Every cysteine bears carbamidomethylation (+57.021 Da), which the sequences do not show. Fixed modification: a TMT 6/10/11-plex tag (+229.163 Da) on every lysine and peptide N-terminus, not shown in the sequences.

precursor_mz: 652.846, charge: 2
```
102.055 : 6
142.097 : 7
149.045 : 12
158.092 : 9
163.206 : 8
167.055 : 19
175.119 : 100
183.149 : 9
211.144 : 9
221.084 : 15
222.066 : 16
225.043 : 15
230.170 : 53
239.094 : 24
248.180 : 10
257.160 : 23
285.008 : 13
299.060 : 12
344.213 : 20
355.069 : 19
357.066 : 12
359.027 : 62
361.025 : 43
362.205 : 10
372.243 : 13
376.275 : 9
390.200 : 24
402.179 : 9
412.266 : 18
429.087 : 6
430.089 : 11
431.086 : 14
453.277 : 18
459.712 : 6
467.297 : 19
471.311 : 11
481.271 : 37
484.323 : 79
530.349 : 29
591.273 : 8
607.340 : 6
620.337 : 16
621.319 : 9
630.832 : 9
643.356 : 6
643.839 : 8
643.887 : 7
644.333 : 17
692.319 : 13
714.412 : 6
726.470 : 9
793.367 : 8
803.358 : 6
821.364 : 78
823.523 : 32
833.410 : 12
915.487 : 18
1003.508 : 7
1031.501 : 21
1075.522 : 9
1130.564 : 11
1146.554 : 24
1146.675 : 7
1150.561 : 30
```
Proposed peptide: CSNTEPIVR
Certainty: confident, 99%
Next best: -
PTMs: only the fixed ones; Elemental formula: C51[13C]4H94N15[15N]O18S; Monoisotopic mass: 1303.6757 Da; Intensity explained: 43%; Bond coverage: 6 of 8; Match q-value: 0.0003; Measured neutral mass: 1303.677 Da; Residues the ladder does not order: S2-N3, P6-I7
Fragment ions:
102.06 → immonium E
158.09 → y1-NH3
175.12 → y1
230.17 → intact tag
257.16 → y2-NH3
362.21 → a1
390.20 → b1
467.30 → y4-NH3
484.32 → y4
591.27 → b3
643.84 → parent-H2O²⁺
644.33 → parent-NH3²⁺
692.32 → b4
714.41 → y6
793.37 → a5
803.36 → b5-H2O
821.36 → b5
915.49 → y8
1003.51 → a7
1031.50 → b7
1130.56 → b8

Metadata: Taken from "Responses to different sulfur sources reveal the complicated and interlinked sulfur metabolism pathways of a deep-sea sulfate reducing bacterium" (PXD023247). The sample analysed here came from Oceanidesulfovibrio marinus. Cells lysed by sonication in 8 M urea; reduced, alkylated, trypsin digested; TMT labelled, pooled; high-pH reverse-phase fractionation; nanoLC-MS/MS on Q Exactive Plus, NSI positive mode, data-dependent acquisition. Experimental condition: run type: fraction series; strain: CS1; material: cells. The protease used was trypsin. Mass spectrometer Q Exactive Plus, fragmentation HCD.